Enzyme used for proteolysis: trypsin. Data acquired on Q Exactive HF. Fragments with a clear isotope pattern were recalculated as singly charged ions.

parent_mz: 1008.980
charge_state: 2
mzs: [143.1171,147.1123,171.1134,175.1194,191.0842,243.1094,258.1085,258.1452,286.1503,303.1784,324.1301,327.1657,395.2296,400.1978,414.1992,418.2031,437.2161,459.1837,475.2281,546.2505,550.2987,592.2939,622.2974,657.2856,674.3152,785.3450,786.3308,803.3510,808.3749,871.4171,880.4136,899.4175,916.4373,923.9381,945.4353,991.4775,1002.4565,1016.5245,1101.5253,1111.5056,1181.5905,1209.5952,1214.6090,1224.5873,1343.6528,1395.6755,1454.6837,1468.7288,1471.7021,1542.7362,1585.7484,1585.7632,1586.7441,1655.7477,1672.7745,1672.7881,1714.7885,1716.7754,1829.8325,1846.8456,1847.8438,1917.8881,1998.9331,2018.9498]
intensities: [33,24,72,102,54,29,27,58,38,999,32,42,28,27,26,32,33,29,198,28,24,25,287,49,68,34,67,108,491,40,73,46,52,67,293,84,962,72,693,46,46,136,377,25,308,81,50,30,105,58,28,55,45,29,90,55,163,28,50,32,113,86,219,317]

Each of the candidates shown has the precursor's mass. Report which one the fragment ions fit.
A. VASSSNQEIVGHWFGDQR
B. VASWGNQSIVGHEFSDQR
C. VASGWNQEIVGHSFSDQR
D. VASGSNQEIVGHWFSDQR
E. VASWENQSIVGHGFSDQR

A
Count the b and y ions that match: 28 for A, 10 for B, 10 for C, 11 for D and 11 for E.

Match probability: 0.99
Fragment matches:
- y2, 303.18
- y8, 1002.46
- y9, 1101.53
- y6, 808.37
- y10, 1214.61
- y11, 1343.65
- y7, 945.44
- y5, 622.30
- y4, 475.23
- b16, 1714.79
- b12, 1209.60
- b8, 803.35
- y12, 1471.70
- y1, 175.12
- y17, 1917.89
- b13, 1395.68
- y15^2, 880.41
- b2, 171.11
- b7, 674.32
- b8-NH3, 786.33
- y16^2, 923.94
- b3, 258.15
- b14, 1542.74
- y14, 1672.79
- b9, 916.44
- y12-NH3, 1454.68
- y16-NH3, 1829.83
- b7-NH3, 657.29
- a12, 1181.59
- b9-NH3, 899.42
- y13 M+1, 1586.74
- b4-H2O, 327.17
- y2-NH3, 286.15
- b8-H2O, 785.35
- a2, 143.12
- y3, 418.20
- y16, 1846.85
- internal-SNQE, 459.18
- internal-NQ, 243.11
- y14-NH3, 1655.75
- b6, 546.25
- y13, 1585.75
- internal-QE, 258.11
- y3-H2O, 400.20
- b5-H2O, 414.20